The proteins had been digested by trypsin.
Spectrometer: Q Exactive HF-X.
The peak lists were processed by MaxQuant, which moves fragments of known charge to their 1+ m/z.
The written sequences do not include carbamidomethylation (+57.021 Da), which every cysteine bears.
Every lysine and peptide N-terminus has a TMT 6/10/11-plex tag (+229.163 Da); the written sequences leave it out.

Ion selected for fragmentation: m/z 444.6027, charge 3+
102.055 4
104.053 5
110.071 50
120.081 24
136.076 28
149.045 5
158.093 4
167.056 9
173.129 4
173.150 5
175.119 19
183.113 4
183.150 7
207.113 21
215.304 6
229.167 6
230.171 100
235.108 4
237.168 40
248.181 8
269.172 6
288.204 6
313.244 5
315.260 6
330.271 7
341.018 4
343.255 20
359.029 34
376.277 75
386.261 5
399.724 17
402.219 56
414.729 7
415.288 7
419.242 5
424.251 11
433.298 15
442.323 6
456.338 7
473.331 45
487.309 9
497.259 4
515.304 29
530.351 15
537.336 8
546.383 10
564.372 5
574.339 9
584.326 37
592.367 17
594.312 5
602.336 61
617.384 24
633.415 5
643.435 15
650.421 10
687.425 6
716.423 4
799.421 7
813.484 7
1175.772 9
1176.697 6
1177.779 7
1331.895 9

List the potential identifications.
{"GDISISGPK": 0.99}

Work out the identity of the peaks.
230.171 whole tag, 376.277 y1, 602.336 b4, 402.219 b2, 473.331 y2, 237.168 y2^2, 584.326 b4-H2O, 515.304 b3, 617.384 y4, 530.351 y3, 574.339 a4, 487.309 a3

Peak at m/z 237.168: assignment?
m/z 237.168: y2^2, the last 2 residues (PK), charge 2+.